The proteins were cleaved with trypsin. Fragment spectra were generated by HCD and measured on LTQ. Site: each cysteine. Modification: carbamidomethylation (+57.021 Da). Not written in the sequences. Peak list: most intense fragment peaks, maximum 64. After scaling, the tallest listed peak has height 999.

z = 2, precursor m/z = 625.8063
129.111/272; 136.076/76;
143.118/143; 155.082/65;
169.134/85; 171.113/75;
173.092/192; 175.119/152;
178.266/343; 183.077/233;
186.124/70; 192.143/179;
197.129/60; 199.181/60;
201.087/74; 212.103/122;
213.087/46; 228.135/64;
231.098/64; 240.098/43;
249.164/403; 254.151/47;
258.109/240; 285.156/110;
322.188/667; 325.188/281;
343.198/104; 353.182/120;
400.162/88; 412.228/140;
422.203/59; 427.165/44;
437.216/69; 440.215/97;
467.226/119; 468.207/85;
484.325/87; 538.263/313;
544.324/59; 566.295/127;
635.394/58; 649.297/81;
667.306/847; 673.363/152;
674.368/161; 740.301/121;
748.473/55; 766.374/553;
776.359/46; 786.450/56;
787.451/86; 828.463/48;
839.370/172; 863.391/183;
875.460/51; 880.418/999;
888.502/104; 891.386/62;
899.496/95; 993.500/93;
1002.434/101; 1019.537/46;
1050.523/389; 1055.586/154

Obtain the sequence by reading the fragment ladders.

The precursor, m/z 625.8063 with charge state 2+, has neutral mass 1249.598 Da.

y ladder as read from the C-terminus, with water plus a proton (19.018) as the base:
y1 175.119: +156.101 = R
y2 322.188: +147.069 = F
y3 437.216: +115.028 = D
y4 538.263: +101.047 = T
y5 667.306: +129.043 = E
y6 766.374: +99.068 = V
y7 880.418: +114.044 = N
y8 993.500: +113.082 = L/I
y9 1050.523: +57.023 = G
Between the last y ion and the whole peptide (MH+): 200.08 = maybe A + E; order not shown

Beginning at a proton (1.007), read the b ions from the N-terminus:
b2 201.087: +200.080 = maybe A + E; order not shown
b3 258.109: +57.022 = G

That gives {200.080}GLNVETDFR; these steps do not settle the rest. Each L may be isoleucine.

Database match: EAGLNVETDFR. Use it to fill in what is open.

- EA: calculated 200.080, observed 200.080
Calculated mass 1249.594 Da; observed 1249.598 Da.

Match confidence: 99%
Assignments: {"y_1": 175.119, "y_2": 322.188, "y_3": 437.216, "y_4": 538.263, "y_5": 667.306, "y_6": 766.374, "y_7": 880.418, "y_8": 993.500, "y_9": 1050.523, "b_2": 201.087, "b_3": 258.109, "y_5-H2O": 649.297, "y_7-NH3": 863.391, "b_2-H2O": 183.077, "b_3-H2O": 240.098, "b_4-H2O": 353.182, "b_5-H2O": 467.226, "b_5-NH3": 468.207, "b_6-H2O": 566.295, "a_2": 173.092, "internal-GL-CO": 143.118, "internal-GL": 171.113, "internal-ET-H2O": 213.087, "internal-LN": 228.135, "internal-ET": 231.098, "internal-GLN": 285.156}